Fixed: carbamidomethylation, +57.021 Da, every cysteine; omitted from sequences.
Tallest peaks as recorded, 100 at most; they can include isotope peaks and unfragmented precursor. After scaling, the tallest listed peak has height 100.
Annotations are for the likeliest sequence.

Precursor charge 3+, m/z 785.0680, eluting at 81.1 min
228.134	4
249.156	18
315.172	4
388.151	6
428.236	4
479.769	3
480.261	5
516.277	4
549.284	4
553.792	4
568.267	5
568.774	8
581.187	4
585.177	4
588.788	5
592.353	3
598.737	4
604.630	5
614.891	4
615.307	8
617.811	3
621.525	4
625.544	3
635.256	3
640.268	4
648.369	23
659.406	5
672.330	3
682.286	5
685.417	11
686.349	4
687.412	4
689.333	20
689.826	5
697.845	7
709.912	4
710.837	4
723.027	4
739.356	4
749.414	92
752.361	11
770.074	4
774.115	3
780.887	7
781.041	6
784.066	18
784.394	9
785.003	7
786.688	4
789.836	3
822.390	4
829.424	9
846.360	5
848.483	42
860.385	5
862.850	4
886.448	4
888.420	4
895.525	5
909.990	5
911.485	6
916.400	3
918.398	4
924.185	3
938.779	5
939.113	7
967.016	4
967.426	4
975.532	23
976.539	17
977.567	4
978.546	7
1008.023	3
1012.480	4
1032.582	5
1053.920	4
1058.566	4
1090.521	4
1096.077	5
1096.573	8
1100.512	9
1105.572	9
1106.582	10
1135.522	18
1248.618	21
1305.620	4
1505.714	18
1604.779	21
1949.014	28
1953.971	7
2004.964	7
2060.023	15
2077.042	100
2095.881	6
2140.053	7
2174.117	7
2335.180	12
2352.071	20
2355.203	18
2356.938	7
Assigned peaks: 648.37: y6; 749.41: y7; 848.48: y8; 1105.57: y10; 909.99: y16^2+; 2077.04: y18; 1135.52: b9; 568.27: b9^2+; 1248.62: b10; 689.33: b11^2+; 1505.71: b12; 1604.78: b13; 685.42: y7-64; 479.77: y9-18^2+; 480.26: y9-17^2+; 2060.02: y18-17; 2004.96: b17-18; 249.16: a2; 228.13: int. QV; 686.35: int. PFAIEQ; 1106.58: y10 M+1
Sequence: YLEEERPFAIEQVTGM[Oxidation]LLAK
Est. probability: 0.90
Chemical formula: C106H169N25O33S
Mass error: -9.1 ppm
Protein match: Heat shock 70 kDa protein 4L (HSPA4L, A0A3Q1M7L5)
Residues: 288-307
Protein's organism: Bos taurus
Measured neutral mass: 2352.182 Da
Order taken from the database: Y1-L2, E5-A9, G15-K20

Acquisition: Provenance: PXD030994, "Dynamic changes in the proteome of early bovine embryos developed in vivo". Source species: Bos taurus. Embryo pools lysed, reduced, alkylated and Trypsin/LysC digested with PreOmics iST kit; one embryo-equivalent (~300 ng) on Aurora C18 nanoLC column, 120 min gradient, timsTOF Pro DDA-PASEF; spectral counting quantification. Experimental condition: strain: Holstein (donor dams); material: pooled embryos; setting: developed in vivo; time: 8-12 cell stage. Proteolysis: trypsin. The measurements were made on timsTOF Pro.